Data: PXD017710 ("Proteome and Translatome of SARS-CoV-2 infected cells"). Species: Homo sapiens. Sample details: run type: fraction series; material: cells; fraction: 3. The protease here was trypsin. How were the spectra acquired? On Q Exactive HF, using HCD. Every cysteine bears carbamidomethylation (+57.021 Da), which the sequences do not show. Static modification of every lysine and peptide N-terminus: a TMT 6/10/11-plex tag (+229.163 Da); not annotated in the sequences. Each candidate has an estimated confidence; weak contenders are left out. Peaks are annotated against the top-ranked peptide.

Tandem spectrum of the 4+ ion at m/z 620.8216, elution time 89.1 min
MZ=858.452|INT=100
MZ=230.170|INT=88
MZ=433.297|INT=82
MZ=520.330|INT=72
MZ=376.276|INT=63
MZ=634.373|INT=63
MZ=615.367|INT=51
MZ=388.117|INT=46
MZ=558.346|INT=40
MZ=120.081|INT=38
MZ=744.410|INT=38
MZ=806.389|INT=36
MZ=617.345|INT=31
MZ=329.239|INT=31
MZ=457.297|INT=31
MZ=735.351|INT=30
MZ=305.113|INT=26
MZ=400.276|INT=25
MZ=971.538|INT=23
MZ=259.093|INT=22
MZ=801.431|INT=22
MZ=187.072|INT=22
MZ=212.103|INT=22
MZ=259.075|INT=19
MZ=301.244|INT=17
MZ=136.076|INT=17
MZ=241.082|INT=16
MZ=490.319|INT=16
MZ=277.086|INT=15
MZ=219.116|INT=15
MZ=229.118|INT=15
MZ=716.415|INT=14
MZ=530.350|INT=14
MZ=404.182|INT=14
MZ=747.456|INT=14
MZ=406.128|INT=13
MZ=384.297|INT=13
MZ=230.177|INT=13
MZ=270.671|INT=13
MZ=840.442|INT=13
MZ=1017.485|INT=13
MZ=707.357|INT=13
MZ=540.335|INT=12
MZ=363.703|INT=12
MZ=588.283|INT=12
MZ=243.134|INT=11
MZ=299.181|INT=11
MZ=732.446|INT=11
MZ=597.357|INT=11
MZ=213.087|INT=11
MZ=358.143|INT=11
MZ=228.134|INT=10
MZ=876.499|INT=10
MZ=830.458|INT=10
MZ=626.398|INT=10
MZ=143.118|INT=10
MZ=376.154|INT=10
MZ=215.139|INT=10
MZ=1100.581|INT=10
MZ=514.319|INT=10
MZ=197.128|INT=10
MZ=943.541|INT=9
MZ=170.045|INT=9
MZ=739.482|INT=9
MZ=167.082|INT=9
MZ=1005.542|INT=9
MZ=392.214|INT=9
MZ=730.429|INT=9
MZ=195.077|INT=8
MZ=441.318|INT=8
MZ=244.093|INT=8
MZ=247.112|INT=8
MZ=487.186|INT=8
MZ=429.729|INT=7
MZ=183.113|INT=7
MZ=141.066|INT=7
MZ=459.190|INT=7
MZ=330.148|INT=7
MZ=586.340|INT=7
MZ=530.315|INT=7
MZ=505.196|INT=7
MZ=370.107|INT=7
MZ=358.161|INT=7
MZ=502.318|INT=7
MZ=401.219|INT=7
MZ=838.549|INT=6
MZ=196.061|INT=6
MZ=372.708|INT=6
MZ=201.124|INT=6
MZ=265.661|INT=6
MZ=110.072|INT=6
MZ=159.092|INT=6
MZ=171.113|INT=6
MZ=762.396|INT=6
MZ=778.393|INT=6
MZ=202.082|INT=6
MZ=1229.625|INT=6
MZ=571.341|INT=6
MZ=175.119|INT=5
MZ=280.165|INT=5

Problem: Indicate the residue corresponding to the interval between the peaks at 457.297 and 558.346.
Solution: The gap is 101.049, which matches threonine (T), residue mass 101.048.

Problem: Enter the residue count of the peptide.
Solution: A total of 20 residues.

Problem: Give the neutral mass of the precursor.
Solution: That works out to 2479.257 Da: (m/z − 1.00728) × 4.

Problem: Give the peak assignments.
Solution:
y1 376.276
y2 433.297
y3 520.330
y4 634.373
y5 747.456
y6 876.499
y7 1005.542
b1 329.239
b2 400.276
b3 457.297
b4 558.346
b5 615.367
b6 744.410
b7 801.431
b8 858.452
b9 971.538
b10 1100.581
b11 1229.625
y3-H2O 502.318
y4-NH3 617.345
y5-NH3 730.429
b4-H2O 540.335
b5-H2O 597.357
b8-H2O 840.442
a1 301.244
a4 530.350
a6 716.415
a8 830.458
a9 943.541
internal GL-CO 143.118
internal GL 171.113
internal GE 187.072
internal VE-CO 201.124
internal NS 202.082
internal LE-CO 215.139
internal M[+15.9949]V-CO 219.116
internal LN 228.134
internal VE 229.118
internal EE-H2O 241.082
internal LE 243.134
internal GEG 244.093
internal M[+15.9949]V 247.112
internal EM[+15.9949]-H2O 259.075
internal EE 259.093
internal EM[+15.9949] 277.086
internal EM[+15.9949]V-H2O 358.143
internal VEE 358.161
internal EM[+15.9949]V 376.154
internal EEM[+15.9949]-H2O 388.117
internal EEM[+15.9949] 406.128
internal EEM[+15.9949]V 505.196
tag ion 230.170

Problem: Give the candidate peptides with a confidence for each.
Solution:
1. VAGTGEGGLEEM[+15.9949]VEELNSGK, near certain, 99%

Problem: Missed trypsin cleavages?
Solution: Zero.

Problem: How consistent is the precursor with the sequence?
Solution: theoretical_mz=620.8202; error=+2.2 ppm.

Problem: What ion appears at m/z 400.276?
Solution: mz=400.276; ion=b2; description=the first 2 residues (VA), charge 1+

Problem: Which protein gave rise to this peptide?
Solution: Drebrin-like protein (DBNL, Q9UJU6), residues 42 to 61.